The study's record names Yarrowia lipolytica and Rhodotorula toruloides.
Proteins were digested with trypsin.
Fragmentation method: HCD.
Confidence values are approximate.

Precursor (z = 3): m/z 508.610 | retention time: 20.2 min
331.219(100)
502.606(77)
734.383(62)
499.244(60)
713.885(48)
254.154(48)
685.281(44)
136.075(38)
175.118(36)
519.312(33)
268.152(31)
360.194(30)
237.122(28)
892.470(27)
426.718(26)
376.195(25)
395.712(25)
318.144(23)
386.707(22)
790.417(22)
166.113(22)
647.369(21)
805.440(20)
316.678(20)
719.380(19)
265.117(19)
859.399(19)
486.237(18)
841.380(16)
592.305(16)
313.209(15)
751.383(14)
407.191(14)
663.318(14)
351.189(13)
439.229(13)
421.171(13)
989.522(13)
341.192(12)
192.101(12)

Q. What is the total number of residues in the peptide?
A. 15 residues.

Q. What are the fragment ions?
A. y5 519.312, y6 647.369, y8 805.440, y9 892.470, y10 989.522, y14^2 713.885, b3 341.192, b5^2 268.152, b6^2 316.678, b7 719.380, b7^2 360.194, b8 790.417, b8^2 395.712, b9^2 439.229, b7-18^2 351.189, b8-18^2 386.707, prec-18^3 502.606

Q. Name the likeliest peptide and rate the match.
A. PSRPPPSASQTSLAK
Posterior probability: 99%

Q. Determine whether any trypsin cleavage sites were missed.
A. None were missed.

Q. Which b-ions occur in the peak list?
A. b3, b5, b6, b7, b8 and b9.

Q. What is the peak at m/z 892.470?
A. The annotation at m/z 892.470 is y9, which stands for the last 9 residues (SASQTSLAK), charge 1+.